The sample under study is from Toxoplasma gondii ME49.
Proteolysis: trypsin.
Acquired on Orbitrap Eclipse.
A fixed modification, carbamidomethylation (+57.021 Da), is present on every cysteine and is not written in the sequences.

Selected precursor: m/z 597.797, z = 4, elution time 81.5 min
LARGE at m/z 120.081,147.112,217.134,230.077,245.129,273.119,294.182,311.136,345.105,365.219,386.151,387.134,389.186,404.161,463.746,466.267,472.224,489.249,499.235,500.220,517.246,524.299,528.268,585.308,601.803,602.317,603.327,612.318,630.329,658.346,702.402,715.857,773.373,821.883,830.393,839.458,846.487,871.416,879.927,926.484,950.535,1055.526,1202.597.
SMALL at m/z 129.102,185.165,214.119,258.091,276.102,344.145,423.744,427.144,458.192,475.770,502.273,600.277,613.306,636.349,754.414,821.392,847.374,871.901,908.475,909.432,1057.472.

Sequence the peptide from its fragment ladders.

Precursor m/z 597.797 at 4+ works out to 2387.159 Da neutral mass.

y ladder, read from the C-terminal end, beginning with water plus a proton (19.018):
y1 147.112: +128.094 = K
y2 294.182: +147.070 = F
y3 365.219: +71.037 = A
y4 466.267: +101.048 = T
y5 603.327: +137.060 = H
y6 702.402: +99.075 = V
y7 839.458: +137.056 = H
y8 926.484: +87.026 = S
y9 1055.526: +129.042 = E
y10 1202.597: +147.071 = F
From the last y ion to the intact peptide (MH+): 1185.57 = a gap (residues unknown)

For the b series, read from the N-terminus and start from a proton (1.007):
b? 273.119: +272.112 = a gap (residues unknown)
b? 404.161: +131.042 = M
b? 517.246: +113.085 = L/I
b? 630.329: +113.083 = L/I

Joining the ladders at b 630.329 and y 1202.597: 556.25 = a gap (residues unknown)

These singly charged ions give only part of the sequence: [272.112]MLL[556.25]FESHVHTAFK. Read L as L or I.

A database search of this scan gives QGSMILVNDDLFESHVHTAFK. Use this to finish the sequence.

QGS accounts for the 272.112 gap (calc. 272.112).
VNDDL accounts for the 556.25 gap (calc. 556.249).
Whole peptide: calculated 2387.158 Da, measured 2387.159.

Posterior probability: 99%
Assigned peaks:
ion	m/z
y1	147.11
y2	294.18
y3	365.22
y4	466.27
y5	603.33
y6	702.40
y7	839.46
y8	926.48
y8²⁺	463.75
y9	1055.53
y9²⁺	528.27
y10	1202.60
y10²⁺	601.80
y11²⁺	658.35
y12²⁺	715.86
y13²⁺	773.37
y14²⁺	830.39
y15²⁺	879.93
b3	273.12
b4	404.16
b5	517.25
b6	630.33
y1-H2O	129.10
y8-H2O	908.48
y14-H2O²⁺	821.39
y14-NH3²⁺	821.88
y15-NH3²⁺	871.42
b4-H2O	386.15
b4-NH3	387.13
b5-H2O	499.24
b5-NH3	500.22
b6-H2O	612.32
b6-NH3	613.31
a5	489.25
int VN	214.12
int ND	230.08
int GSM-H2O	258.09
int GSM	276.10
int DDL	344.15
int NDD	345.11
int GSMI	389.19
int NDDL	458.19
imm(F)	120.08